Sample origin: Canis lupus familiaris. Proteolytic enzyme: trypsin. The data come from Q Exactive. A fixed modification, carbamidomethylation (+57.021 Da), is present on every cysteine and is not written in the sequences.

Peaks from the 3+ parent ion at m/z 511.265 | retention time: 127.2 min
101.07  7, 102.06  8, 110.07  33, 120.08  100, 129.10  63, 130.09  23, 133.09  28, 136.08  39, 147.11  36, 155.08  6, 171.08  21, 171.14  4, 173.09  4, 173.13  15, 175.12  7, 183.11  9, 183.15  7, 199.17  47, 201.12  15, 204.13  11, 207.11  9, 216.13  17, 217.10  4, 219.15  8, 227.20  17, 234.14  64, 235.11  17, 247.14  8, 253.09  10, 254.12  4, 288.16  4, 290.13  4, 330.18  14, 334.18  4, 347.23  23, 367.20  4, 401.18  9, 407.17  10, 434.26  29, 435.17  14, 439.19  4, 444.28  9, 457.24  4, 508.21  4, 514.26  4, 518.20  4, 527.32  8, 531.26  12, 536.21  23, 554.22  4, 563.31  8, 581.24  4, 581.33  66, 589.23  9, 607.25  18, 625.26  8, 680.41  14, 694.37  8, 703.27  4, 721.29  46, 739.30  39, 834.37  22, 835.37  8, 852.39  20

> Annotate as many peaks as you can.
y(1)	147.11
y(2)	234.14
y(3)	347.23
y(4)	434.26
y(5)	581.33
b(5)	554.22
b(6)	625.26
b(7)	739.30
b(8)	852.39
y(1)-H2O	129.10
y(1)-NH3	130.09
y(2)-H2O	216.13
y(5)-H2O	563.31
b(5)-H2O	536.21
b(6)-H2O	607.25
b(7)-H2O	721.29
b(8)-H2O	834.37
b(8)-NH3	835.37
a(1)	102.06
a(2)	173.09
int(SL-CO)	173.13
int(SL-H2O)	183.11
int(SL)	201.12
int(FS-CO)	207.11
int(FS-H2O)	217.10
int(VF-CO)	219.15
int(FS)	235.11
int(VF)	247.14
int(DH)	253.09
int(SLS)	288.16
int(VFS)	334.18
imm(H)	110.07
imm(F)	120.08

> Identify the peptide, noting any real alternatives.
EADHTANLVFSLSK, probability 99%

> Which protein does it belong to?
Alpha-2-macroglobulin (A2M, A0A8C0PDB0), residues 443 to 456.